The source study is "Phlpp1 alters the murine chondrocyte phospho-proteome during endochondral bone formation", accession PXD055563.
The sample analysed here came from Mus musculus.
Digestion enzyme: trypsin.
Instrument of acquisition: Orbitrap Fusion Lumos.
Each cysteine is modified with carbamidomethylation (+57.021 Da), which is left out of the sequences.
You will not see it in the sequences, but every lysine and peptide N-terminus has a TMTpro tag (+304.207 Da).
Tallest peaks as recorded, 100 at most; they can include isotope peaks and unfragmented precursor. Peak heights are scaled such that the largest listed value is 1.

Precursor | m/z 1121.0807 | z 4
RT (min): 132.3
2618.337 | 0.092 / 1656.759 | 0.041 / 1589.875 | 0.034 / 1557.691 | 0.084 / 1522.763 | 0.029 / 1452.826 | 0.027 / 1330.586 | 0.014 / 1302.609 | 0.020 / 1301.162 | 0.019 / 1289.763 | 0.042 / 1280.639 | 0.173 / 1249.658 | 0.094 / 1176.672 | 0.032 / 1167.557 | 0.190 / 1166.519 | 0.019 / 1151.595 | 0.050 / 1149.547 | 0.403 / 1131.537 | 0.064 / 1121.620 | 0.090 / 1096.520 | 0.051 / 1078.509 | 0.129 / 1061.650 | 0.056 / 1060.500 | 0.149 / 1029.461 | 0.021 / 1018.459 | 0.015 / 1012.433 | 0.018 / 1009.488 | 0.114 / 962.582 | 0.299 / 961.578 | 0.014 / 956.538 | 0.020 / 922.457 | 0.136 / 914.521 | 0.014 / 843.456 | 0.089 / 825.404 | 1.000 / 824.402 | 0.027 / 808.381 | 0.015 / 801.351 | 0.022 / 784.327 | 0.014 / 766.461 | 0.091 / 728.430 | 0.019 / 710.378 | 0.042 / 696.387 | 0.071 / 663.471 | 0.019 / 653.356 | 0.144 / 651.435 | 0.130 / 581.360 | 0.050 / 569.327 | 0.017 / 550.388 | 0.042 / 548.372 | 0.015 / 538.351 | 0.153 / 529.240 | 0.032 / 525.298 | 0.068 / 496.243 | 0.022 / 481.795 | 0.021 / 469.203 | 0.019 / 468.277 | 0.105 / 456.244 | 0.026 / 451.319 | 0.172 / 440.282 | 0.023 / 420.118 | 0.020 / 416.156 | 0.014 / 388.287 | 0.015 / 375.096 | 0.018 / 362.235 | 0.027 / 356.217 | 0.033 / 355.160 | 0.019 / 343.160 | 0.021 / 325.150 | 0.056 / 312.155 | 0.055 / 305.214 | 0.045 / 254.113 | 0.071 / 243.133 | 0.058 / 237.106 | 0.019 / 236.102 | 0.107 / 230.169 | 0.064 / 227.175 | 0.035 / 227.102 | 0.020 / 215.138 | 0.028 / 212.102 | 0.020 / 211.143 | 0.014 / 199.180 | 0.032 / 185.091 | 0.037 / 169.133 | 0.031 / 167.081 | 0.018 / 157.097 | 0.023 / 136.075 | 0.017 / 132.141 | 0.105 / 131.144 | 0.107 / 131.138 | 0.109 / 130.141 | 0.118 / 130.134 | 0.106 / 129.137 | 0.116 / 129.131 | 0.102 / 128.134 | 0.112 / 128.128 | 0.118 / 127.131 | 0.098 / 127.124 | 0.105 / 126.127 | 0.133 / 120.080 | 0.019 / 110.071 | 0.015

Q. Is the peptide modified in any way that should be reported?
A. No.

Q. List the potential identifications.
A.
* GYQGDPSSALLELLDPEQNANFLDHYLDVPVDLSK 99%

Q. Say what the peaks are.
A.
* 110.071 = immonium H
* 120.080 = immonium F
* 126.127 = tag reporter
* 127.124 = tag reporter
* 127.131 = tag reporter
* 128.128 = tag reporter
* 128.134 = tag reporter
* 129.131 = tag reporter
* 129.137 = tag reporter
* 130.134 = tag reporter
* 130.141 = tag reporter
* 131.138 = tag reporter
* 131.144 = tag reporter
* 132.141 = tag reporter
* 136.075 = immonium Y
* 157.097 = int. PS-CO
* 167.081 = int. PS-H2O
* 185.091 = int. PS
* 199.180 = int. LL-CO
* 215.138 = int. LE-CO
* 227.102 = int. PE
* 227.175 = int. LL
* 243.133 = int. LE
* 305.214 = whole tag
* 312.155 = int. DVP
* 343.160 = int. PSSA
* 355.160 = int. PEQ
* 356.217 = int. LLE
* 362.235 = b1
* 416.156 = int. DHY
* 451.319 = y1
* 456.244 = int. PSSAL
* 469.203 = int. PEQN
* 481.795 = y6^2
* 525.298 = b2
* 529.240 = int. LDHY
* 538.351 = y2
* 569.327 = int. PSSALL
* 651.435 = y3
* 653.356 = b3
* 710.378 = b4
* 766.461 = y4
* 808.381 = b5-NH3
* 825.404 = b5
* 922.457 = b6
* 962.582 = y6
* 1009.488 = b7
* 1061.650 = y7
* 1078.509 = b8-H2O
* 1096.520 = b8
* 1149.547 = b9-H2O
* 1167.557 = b9
* 1176.672 = y8
* 1280.639 = b10
* 1289.763 = y9
* 1301.162 = y20-NH3^2
* 1452.826 = y10
* 1522.763 = b12
* 1589.875 = y11
* 2618.337 = y20

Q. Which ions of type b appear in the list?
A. b1, b2, b3, b4, b5, b6, b7, b8, b9, b10 and b12.

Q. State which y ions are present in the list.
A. y1, y2, y3, y4, y6, y7, y8, y9, y10, y11 and y20.

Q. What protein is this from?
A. Lon protease homolog, mitochondrial (Lonp1, Q8CGK3), residues 587 to 621.

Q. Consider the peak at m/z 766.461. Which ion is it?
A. The peak at m/z 766.461 is the ion y4, which here means the last 4 residues (DLSK), charge 1+.